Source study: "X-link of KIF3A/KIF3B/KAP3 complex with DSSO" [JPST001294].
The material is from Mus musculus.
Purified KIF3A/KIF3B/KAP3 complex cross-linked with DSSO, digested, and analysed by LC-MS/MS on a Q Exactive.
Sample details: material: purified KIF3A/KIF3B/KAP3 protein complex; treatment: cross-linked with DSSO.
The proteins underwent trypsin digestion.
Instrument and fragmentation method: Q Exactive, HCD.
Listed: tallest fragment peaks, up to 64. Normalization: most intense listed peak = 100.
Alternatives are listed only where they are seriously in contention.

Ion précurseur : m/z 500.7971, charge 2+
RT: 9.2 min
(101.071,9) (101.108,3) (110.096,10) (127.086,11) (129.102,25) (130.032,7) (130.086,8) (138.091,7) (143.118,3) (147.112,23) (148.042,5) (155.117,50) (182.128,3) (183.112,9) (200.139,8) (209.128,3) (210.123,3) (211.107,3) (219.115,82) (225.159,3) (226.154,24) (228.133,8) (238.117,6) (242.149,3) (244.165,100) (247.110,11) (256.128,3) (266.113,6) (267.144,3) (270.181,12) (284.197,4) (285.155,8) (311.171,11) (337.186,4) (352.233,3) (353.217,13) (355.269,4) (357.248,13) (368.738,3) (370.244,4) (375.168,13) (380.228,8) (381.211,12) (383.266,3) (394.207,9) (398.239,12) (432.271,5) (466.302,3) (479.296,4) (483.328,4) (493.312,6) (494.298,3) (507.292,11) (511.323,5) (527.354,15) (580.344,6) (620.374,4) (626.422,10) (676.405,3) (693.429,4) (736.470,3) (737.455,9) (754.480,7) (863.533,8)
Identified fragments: imm(Q) (101.071), imm(K) (101.108), y1-H2O (129.102), y1-NH3 (130.086), y1 (147.112), b2-CH4SO (183.112), int(VQ-CO) (200.139), a2 (219.115), y2-H2O (226.154), int(VQ) (228.133), y2 (244.165), b2 (247.110), int(VGL) (270.181), int(GLL) (284.197), int(QVG) (285.155), b3-CH4SO (311.171), y3 (357.248), b3 (375.168), int(VGLL) (383.266), int(QVGL) (398.239), y5 (527.354), b6-CH4SO (580.344), y6 (626.422), b7-CH4SO (693.429), y7-NH3 (737.455), y7 (754.480)
Proposed sequence: M[+15.9949]VQVGLLPK (near certain, 99%)
Mods: oxidation on M1; Elemental formula: C45H81N11O12S; Monoisotopic mass: 999.5787 Da; Share of listed intensity explained: 64%; Backbone bonds with an ion: 6 of 8; Source protein: Kinesin-associated protein 3 (Kifap3, P70188); Position in protein: 381-389; Organism: Mus musculus; Neutral mass: 999.580 Da